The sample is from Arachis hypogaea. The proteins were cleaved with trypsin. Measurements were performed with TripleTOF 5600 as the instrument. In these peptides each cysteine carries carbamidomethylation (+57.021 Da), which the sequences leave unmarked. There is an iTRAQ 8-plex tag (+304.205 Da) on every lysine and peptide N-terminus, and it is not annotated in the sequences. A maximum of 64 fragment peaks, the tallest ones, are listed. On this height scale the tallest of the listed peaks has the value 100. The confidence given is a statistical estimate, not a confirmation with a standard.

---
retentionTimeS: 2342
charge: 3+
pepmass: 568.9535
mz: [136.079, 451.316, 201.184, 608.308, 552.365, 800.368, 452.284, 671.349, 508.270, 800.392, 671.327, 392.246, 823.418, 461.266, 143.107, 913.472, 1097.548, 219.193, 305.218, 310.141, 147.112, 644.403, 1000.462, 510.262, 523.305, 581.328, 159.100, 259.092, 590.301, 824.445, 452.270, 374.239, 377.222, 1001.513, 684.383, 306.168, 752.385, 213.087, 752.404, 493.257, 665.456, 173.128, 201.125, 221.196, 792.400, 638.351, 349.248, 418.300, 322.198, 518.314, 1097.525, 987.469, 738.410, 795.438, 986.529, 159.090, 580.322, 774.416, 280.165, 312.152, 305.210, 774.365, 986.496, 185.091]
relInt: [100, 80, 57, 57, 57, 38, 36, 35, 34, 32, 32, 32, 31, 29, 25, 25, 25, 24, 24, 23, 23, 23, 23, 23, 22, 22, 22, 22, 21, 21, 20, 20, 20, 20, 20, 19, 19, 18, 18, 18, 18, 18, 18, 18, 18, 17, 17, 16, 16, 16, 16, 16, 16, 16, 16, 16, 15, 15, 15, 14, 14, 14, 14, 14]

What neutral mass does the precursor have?
1703.839 Da, the result of (m/z minus 1.00728) times 3.

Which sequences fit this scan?
SSEPSLEYWFR, confident

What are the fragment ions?
imm. W: 159.09
b1: 392.25
b2-H2O: 461.27
y3: 508.27
a3: 580.32
b3-H2O: 590.30
b3: 608.31
y4: 671.33
b5: 792.40
y5: 800.37
y6: 913.47
y8: 1097.55

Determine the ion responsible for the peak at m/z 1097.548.
The m/z 1097.548 peak is y8, meaning the last 8 residues (PSLEYWFR), charge 1+.

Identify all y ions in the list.
y3, y4, y5, y6 and y8.

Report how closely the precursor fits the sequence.
By calculation the m/z is 568.9560, which means an error of -4.4 ppm.